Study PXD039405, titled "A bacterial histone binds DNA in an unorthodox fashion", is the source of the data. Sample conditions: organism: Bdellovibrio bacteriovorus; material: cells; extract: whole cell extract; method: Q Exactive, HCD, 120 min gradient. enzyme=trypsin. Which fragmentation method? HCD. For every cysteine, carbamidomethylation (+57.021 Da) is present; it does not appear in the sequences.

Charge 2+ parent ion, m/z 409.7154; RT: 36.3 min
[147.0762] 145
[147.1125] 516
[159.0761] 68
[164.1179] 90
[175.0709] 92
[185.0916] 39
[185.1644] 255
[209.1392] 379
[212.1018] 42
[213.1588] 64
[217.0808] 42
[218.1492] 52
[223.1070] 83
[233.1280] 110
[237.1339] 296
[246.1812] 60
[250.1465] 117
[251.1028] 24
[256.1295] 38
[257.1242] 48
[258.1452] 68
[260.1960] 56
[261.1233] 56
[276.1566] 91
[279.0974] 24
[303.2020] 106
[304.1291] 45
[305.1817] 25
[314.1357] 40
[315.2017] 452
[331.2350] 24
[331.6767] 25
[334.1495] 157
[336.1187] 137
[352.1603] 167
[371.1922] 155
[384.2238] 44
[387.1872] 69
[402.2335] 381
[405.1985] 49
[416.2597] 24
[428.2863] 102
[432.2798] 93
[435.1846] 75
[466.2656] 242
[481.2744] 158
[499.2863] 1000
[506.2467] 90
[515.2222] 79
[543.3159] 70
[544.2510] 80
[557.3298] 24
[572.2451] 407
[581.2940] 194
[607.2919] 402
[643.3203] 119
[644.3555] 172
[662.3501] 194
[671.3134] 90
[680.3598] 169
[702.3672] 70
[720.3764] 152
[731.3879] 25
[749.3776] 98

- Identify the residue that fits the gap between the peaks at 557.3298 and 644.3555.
  Delta = 87.0257; match: serine (S) (residue mass 87.0320).

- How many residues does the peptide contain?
  Peptide length = 8 residues.

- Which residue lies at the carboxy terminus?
  Lysine, symbol K.

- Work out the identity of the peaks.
  147.1125: y1 +K
218.1492: y2 +A
315.2017: y3 +P
428.2863: y4 +I
557.3298: y5 +E
644.3555: y6 +S
731.3879: y7 +S
175.0709: b2 +SS
147.0762: a2

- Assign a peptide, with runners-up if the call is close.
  {"SSSEIPAK": "98%"}
Probably mixed in: HVDYGVK (2+), giving b2 237.1339, y2 246.1812, y3 303.2020, b3 352.1603, y4 466.2656, b4 515.2222, b5 572.2451, y5 581.2940, b6 671.3134, y6 680.3598